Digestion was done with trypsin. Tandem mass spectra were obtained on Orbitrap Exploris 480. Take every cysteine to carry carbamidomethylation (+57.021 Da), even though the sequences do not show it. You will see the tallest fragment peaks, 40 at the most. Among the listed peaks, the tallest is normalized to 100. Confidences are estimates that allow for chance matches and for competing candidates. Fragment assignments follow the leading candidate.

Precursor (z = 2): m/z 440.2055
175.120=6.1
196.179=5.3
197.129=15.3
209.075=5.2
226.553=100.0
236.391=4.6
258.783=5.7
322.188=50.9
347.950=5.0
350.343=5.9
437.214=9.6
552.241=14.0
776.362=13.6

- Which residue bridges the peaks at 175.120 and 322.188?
  The observed gap, 147.068, agrees with the residue mass of phenylalanine (F), 147.068.

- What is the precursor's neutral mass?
  878.396 Da; that is (m/z − 1.00728) times 2.

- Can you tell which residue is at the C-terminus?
  Arginine [R].

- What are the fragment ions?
  y1	175.120
y2	322.188
y3	437.214
y4	552.241

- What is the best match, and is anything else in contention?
  MPVDDFR (0.99)

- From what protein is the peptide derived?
  Uncharacterized protein (SAMN02745226_00535, A0A1M7S630), residues 193 to 199.

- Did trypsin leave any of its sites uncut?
  No, none.

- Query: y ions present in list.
  y1, y2, y3 and y4.

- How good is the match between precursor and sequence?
  Error in ppm: +0.9 (calculated m/z 440.2051).